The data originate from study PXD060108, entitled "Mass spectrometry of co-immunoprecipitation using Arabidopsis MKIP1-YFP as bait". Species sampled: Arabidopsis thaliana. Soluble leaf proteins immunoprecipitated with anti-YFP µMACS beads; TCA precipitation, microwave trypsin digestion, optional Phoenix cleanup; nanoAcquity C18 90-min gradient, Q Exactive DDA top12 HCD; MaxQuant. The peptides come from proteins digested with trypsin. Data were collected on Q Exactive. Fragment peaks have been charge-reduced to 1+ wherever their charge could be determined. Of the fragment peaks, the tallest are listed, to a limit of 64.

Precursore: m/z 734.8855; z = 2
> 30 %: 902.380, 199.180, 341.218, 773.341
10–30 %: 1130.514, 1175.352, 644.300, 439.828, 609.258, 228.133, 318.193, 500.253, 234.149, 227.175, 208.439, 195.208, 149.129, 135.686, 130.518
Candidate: LLINLEEDEQPR 90%
Mods: none | Chemical formula: C63H105N17O23 | Matched intensity: 58% | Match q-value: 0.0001 | Observed mass: 1467.756 Da | Stretches of unproven order: I3-L5, D8-R12
Peak annotations:
644.300: y5
773.341: y6
902.380: y7
227.175: b2
199.180: a2
228.133: int IN
341.218: int LIN